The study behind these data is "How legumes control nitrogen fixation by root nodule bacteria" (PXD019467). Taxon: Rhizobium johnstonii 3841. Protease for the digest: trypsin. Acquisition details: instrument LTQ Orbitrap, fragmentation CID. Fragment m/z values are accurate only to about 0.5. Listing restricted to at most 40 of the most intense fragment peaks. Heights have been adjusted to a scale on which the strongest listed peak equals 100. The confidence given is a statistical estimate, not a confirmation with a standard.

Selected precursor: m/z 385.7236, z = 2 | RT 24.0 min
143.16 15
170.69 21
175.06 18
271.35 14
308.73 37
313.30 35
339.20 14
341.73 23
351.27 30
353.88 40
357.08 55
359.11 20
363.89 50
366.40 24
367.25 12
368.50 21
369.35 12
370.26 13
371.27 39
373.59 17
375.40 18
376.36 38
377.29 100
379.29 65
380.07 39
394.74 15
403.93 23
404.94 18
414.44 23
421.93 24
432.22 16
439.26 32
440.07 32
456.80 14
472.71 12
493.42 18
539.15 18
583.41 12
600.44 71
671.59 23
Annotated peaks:
| m/z | ion |
|---|---|
| 143.16 | a2 |
| 271.35 | a3 |
| 414.44 | b4 |
| 493.42 | b5-H2O |
| 583.41 | y5-NH3 |
| 600.44 | y5 |
| 671.59 | y6 |
Peptide: VAQDPLK (confidence 95%)
Theoretical neutral mass: 769.4334 Da
Precursor mass error: -1.0 ppm
Backbone bonds with an ion: 3 of 6
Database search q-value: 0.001
Species: Rhizobium johnstonii
Precursor neutral mass: 769.433 Da